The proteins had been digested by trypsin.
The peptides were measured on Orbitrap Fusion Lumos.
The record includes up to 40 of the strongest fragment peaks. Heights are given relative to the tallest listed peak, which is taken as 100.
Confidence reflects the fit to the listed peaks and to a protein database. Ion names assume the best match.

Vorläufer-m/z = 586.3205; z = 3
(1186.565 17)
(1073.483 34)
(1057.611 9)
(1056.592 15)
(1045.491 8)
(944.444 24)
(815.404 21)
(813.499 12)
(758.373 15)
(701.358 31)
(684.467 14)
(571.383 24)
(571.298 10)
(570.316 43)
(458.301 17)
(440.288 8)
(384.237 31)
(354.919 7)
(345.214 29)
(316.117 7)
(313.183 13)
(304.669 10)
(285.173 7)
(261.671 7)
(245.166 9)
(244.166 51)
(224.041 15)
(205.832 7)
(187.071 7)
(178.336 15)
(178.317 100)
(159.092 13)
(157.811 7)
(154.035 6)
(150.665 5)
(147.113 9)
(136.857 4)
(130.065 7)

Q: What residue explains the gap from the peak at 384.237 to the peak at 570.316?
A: Peak-to-peak difference 186.079; matches tryptophan (W), residue mass 186.079.

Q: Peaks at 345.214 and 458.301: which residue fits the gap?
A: Gap: 113.087 | Match: leucine or isoleucine (L/I) | Residue mass: 113.084

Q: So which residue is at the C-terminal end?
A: K (lysine).

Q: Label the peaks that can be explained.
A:
147.113 → y1
159.092 → imm. W
187.071 → internal-GE
244.166 → y2
316.117 → internal-GEE
345.214 → y3
384.237 → b3
440.288 → y4-H2O
458.301 → y4
570.316 → b4
571.383 → y5
684.467 → y6
701.358 → b5
758.373 → b6
815.404 → b7
944.444 → b8
1045.491 → a9
1056.592 → y10
1073.483 → b9
1186.565 → b10

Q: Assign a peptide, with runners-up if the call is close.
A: {"RQVWMGGEELILTPK": "99%"}

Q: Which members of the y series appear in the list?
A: y1, y2, y3, y4, y5, y6 and y10.

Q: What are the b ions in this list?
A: b3, b4, b5, b6, b7, b8, b9 and b10.

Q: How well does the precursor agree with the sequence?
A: Using the theoretical m/z of 586.3187, one obtains an error of +3.1 ppm.

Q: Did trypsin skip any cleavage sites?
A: 1 in total, after R1.